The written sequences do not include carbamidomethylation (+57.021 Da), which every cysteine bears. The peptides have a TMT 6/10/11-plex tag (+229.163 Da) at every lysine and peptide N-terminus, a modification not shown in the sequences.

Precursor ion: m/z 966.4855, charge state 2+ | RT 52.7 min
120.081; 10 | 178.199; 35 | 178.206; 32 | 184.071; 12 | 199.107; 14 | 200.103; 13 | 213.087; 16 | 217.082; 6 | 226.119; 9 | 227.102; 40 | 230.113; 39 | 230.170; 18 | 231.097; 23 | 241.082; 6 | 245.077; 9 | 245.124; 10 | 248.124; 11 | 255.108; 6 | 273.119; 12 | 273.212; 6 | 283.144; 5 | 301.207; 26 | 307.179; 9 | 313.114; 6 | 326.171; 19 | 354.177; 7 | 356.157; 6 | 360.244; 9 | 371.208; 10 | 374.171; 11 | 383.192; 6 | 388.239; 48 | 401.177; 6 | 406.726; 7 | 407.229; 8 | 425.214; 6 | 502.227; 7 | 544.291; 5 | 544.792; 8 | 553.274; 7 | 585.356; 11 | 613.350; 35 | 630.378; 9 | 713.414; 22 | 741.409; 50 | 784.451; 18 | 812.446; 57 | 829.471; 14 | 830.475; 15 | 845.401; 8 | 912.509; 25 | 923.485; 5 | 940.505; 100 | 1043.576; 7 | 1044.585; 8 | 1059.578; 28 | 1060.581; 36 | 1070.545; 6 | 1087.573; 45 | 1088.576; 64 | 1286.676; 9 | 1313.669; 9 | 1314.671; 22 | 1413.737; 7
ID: ASPQQAQFPEVGSGAQT
How sure: almost certain
PTMs: only the fixed ones; Elemental formula: C80[13C]4H131N22[15N]O29; Calculated mass: 1930.9588 Da; Mass error: -1.2 ppm; Matched intensity: 69%; Source protein: Isoform 2 of Probable thioesterase PNKD (Pnkd, Q69ZP3-2); Residues whose order the peaks leave open: P3-Q4, P9-E10, V11-A15, Q16-T17
Ion assignments: 120.08 (F immonium), 199.11 (internal-PE-CO), 200.10 (internal-QA), 226.12 (internal-PQ), 227.10 (internal-PE), 230.11 (y2-H2O), 230.17 (whole tag), 231.10 (y2-NH3), 248.12 (y2), 273.12 (internal-GSGA), 273.21 (a1), 301.21 (b1), 326.17 (internal-PEV), 354.18 (internal-PQQ), 360.24 (a2), 374.17 (internal-FPE), 383.19 (internal-PEVG), 388.24 (b2), 425.21 (internal-PQQA), 502.23 (y6-H2O), 553.27 (internal-PQQAQ), 585.36 (a4), 613.35 (b4), 713.41 (a5), 741.41 (b5), 784.45 (a6), 812.45 (b6), 845.40 (y9), 912.51 (a7), 923.49 (b7-NH3), 940.51 (b7), 1059.58 (a8), 1060.58 (a8 isotope), 1070.55 (b8-NH3), 1087.57 (b8), 1313.67 (b10)

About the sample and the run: The sample was sourced from Mus musculus. Recorded for this sample: run type: fraction series; material: liver; genotype: Hlcs floxed; time: 24 h fasted; tmt mix: eGFP-injected control and iCre-injected Hlcs liver knockout; fraction: 21. Proteolytic enzyme: trypsin. The instrument was Orbitrap Fusion Lumos, and the fragmentation method was HCD.